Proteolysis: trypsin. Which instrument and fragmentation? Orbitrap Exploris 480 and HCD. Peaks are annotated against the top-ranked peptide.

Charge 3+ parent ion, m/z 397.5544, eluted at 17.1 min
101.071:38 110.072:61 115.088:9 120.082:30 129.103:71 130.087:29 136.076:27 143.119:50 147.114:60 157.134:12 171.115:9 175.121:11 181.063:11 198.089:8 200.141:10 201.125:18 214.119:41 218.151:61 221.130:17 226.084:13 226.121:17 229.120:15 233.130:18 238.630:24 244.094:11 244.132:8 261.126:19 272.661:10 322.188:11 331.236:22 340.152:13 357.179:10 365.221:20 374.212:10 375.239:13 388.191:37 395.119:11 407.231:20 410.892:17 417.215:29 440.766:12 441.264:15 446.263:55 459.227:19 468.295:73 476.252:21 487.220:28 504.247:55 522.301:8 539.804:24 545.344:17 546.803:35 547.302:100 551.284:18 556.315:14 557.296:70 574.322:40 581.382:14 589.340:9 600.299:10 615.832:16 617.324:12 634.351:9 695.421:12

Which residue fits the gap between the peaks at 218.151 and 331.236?
Observed difference: 113.085. Matching residue: leucine or isoleucine (L/I). Residue mass: 113.084.

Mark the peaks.
129.10 is y1-H2O, 557.30 is y5-NH3, 218.15 is y2, 147.11 is y1, 504.25 is b4, 446.26 is y4, 574.32 is y5, 101.07 is Q immonium, 130.09 is y1-NH3, 487.22 is b4-NH3, 136.08 is Y immonium, 331.24 is y3, 476.25 is a4, 201.13 is y2-NH3, 226.12 is b2-H2O, 556.32 is y5-H2O, 357.18 is internal LQD, 200.14 is y2-H2O, 374.21 is internal PYL, 244.13 is b2

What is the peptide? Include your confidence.
1. DKPYLQDLAK - confident, 99%

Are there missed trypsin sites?
No site was missed.

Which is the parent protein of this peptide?
Pterin binding enzyme (DEACI_0769, A0A8S0Y358), residues 23 to 32.